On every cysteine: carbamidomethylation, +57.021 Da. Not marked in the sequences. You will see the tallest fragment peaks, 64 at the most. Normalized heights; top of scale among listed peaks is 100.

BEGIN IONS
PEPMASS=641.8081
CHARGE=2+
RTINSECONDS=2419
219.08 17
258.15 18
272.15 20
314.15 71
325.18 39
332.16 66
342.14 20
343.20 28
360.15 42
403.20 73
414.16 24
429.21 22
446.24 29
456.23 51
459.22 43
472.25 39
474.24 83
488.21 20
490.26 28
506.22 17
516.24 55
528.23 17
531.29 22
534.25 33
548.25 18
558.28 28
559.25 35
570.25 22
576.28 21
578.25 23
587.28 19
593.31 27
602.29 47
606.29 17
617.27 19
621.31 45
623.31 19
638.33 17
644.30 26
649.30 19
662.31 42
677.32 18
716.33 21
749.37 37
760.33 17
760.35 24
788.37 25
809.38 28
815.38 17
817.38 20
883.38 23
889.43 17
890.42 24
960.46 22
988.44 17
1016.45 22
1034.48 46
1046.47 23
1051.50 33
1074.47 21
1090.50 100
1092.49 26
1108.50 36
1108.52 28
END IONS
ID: MSLAAFQSNTGVG, probability 99%
Modifications: none
Calculated monoisotopic mass: 1281.6023 Da
Mass error: -0.5 ppm
Share of listed intensity explained: 51%
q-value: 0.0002
Protein: TonB-dependent receptor (CCNA_00210, A0A0H3C4Q2)
Protein positions: 261-273
Measured neutral mass: 1281.602 Da
Specificity: one end was not made by the enzyme
Stretches of unproven order: M1-S2, S8-T10, V12-G13
Annotated peaks:
b2 219.08
int TGV 258.15
b3-H2O 314.15
b3 332.16
int SLAA 343.20
int SNTG 360.15
b4 403.20
y5-H2O 429.21
a5 446.24
b5-H2O 456.23
b5 474.24
y6-H2O 516.24
y6 534.25
a6 593.31
b6 621.31
y7-H2O 644.30
y7 662.31
b7 749.37
y8 809.38
b10-NH3 1034.48
b10 1051.50
b11-H2O 1090.50
b11 1108.52

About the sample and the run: Organism of origin: Caulobacter vibrioides NA1000. Conditions of this sample: strain: NA1000; medium: PYE. The digesting enzyme was trypsin. Analysis was carried out on timsTOF Pro.